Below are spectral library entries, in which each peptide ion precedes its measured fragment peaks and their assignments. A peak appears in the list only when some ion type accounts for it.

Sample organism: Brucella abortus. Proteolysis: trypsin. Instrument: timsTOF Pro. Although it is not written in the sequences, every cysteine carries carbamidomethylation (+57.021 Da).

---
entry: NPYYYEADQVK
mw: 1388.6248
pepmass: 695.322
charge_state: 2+
mz: [299.139, 327.136, 357.213, 358.142, 374.239, 375.166, 479.177, 489.266, 521.200, 538.231, 560.305, 638.300, 689.345, 852.410, 998.457, 1015.474, 1178.537, 1389.632]
rel_int: [19, 7, 5, 16, 10, 56, 4, 27, 15, 13, 32, 52, 62, 81, 5, 55, 25, 100]
ion: ["internal-YY-CO", "internal-YY", "y3-NH3", "b3-NH3", "y3", "b3", "internal-YEAD", "y4", "b4-NH3", "b4", "y5", "y10++", "y6", "y7", "y8-NH3", "y8", "y9", "precursor"]
P(correct): 99%

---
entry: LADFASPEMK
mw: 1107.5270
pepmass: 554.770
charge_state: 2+
mz: [300.158, 389.184, 403.195, 504.244, 591.284, 605.284, 662.314, 809.389, 924.422, 995.451]
rel_int: [19, 34, 24, 52, 27, 30, 62, 58, 100, 60]
ion: ["b3", "y3-H2O", "internal-FASP", "y4", "y5", "b6", "y6", "y7", "y8", "y9"]
P(correct): 99%